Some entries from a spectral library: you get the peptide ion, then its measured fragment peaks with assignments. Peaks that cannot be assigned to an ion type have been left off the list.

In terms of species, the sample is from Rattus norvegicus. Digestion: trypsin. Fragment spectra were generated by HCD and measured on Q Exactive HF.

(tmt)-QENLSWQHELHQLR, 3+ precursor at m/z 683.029
101.072	276	immonium Q
110.072	999	immonium H
159.092	671	immonium W
175.119	604	y1
230.171	804	intact tag
242.149	149	int QL
243.132	192	int EL
288.201	141	y2
416.258	166	y3
466.757	267	y7++
521.773	143	y8-H2O++
553.322	379	y4
601.313	330	b3
666.408	536	y5
677.015	147	p-H2O+++
677.357	419	p-NH3+++
691.341	208	b9++
714.400	307	b4
783.423	235	b5-H2O
795.448	523	y6
801.432	651	b5
932.507	697	y7
1060.560	187	y8
1115.571	358	b7
Confidence in the match: 0.99